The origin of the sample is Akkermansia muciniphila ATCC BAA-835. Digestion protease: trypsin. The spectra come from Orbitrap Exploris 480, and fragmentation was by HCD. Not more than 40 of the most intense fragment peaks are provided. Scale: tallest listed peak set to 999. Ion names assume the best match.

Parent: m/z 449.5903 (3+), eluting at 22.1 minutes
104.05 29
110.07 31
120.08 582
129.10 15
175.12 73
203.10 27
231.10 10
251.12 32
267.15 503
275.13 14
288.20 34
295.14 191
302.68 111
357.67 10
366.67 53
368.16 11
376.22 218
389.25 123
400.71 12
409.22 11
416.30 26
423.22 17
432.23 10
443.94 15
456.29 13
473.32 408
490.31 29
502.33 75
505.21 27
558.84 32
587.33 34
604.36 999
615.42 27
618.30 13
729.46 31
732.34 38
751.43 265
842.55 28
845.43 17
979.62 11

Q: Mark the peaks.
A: y1 = 175.12 | y2 = 288.20 | y3 = 389.25 | y4 = 502.33 | y5 = 615.42 | y6 = 729.46 | y7 = 842.55 | y8++ = 490.31 | y9++ = 558.84 | b2 = 231.10 | b3 = 368.16 | b4 = 505.21 | b5 = 618.30 | b6 = 732.34 | b6++ = 366.67 | b7++ = 423.22 | b6-H2O++ = 357.67 | a2 = 203.10 | imm. H = 110.07

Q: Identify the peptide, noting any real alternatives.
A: TEHHLNLLTIR
Match probability: 0.99
Other candidates: none in contention
Likely also present: FFMGKLR/2 at m/z 449.75, with b2 = 295.14 | y3 = 416.30 | y4 = 473.32 | y5 = 604.36 | y6 = 751.43